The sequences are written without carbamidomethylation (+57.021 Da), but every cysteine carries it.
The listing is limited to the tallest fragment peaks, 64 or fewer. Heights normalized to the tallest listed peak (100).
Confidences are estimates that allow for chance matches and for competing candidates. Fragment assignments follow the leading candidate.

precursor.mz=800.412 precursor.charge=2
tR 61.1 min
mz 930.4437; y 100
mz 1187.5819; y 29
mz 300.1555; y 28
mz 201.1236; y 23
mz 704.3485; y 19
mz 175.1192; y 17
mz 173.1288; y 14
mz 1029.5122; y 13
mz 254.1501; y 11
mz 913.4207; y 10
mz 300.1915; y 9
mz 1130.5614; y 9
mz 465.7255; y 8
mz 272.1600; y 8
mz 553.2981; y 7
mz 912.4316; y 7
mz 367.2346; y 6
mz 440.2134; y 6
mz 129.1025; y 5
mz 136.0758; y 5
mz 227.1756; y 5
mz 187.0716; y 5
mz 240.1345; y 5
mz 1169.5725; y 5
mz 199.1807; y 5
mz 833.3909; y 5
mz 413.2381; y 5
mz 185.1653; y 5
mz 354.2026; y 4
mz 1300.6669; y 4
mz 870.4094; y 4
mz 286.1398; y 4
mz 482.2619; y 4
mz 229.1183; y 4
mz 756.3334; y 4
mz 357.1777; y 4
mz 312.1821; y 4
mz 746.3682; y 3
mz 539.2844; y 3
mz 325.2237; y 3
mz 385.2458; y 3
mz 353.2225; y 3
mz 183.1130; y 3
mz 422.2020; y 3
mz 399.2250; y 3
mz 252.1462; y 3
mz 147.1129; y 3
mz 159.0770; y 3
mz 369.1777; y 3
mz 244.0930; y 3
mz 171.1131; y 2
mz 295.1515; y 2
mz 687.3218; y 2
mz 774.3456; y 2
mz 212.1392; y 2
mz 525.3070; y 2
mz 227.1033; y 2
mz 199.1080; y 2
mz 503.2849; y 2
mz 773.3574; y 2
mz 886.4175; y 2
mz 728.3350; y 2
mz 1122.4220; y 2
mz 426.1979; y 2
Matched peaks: 175.1192: y1; 312.1821: y2; 704.3485: y6; 833.3909: y7; 930.4437: y8; 465.7255: y8^2; 1029.5122: y9; 1130.5614: y10; 1300.6669: y12; 187.0716: b2; 300.1555: b3; 413.2381: b4; 295.1515: y2-NH3; 687.3218: y6-NH3; 912.4316: y8-H2O; 913.4207: y8-NH3; 553.2981: b6-H2O; 159.0770: a2; 272.1600: a3; 385.2458: a4; 171.1131: internal LG; 173.1288: internal TV-CO; 183.1130: internal TV-H2O; 199.1080: internal PE-CO; 199.1807: internal LL-CO; 201.1236: internal TV; 227.1033: internal PE; 227.1756: internal LL; 229.1183: internal DL; 399.2250: internal DLLG
Match: ADLLGTVPEGSFTHR
Match confidence: 99%
Modified residues: none | Calculated mass: 1598.8053 Da | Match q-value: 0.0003 | Observed mass: 1598.809 Da | Residues whose order the peaks leave open: A1-D2, G10-T13

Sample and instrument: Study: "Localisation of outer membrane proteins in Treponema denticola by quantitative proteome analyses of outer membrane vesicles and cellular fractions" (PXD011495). In terms of species, the sample is from Treponema denticola ATCC 35405. Experimental condition: strain: ATCC 35405. Proteolytic enzyme: trypsin. Instrument and fragmentation method: Q Exactive, HCD.